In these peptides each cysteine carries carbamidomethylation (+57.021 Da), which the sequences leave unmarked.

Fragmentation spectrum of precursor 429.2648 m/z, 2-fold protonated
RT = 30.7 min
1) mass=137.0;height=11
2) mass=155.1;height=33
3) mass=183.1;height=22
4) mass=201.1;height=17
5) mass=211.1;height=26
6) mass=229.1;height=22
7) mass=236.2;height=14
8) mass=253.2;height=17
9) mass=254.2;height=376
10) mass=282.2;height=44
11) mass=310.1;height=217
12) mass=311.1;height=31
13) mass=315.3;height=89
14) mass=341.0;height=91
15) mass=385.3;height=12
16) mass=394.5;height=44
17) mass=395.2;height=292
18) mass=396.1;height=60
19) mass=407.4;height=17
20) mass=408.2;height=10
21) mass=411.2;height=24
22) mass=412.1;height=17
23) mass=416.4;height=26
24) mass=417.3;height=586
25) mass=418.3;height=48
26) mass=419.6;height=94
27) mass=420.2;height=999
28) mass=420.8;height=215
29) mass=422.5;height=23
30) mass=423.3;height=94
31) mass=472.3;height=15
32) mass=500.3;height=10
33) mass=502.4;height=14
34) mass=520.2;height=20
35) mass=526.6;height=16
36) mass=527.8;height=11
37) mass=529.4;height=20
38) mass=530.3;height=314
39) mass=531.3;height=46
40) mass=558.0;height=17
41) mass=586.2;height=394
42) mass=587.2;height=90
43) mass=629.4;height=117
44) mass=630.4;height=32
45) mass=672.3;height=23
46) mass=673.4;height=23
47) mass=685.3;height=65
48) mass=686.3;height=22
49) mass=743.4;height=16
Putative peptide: EVVLYVK[+8.0142] (confidence 0.99)
Calculated monoisotopic mass: 856.5150 Da
Mass error: +0.1 ppm
Matched intensity: 74%
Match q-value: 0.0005
Precursor neutral mass: 856.515 Da
Identified fragments: precursor-H2O++ = 420.2; y3 = 417.3; b5-H2O = 586.2; y2 = 254.2; y4 = 530.3; b3-H2O = 310.1; y5 = 629.4; b4-H2O = 423.3; b5-H2O M+1 = 587.2; y5++ = 315.3; b6-H2O = 685.3; y3 M+1 = 418.3; y4 M+1 = 531.3; y1 = 155.1; y5 M+1 = 630.4; b2-H2O = 211.1; b6-H2O M+1 = 686.3; b2 = 229.1

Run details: Origin (species): Homo sapiens. Protease for the digest: trypsin. Fragment spectra were generated by CID and measured on Orbitrap Fusion. The fragment scans are low resolution (about ±0.5 m/z).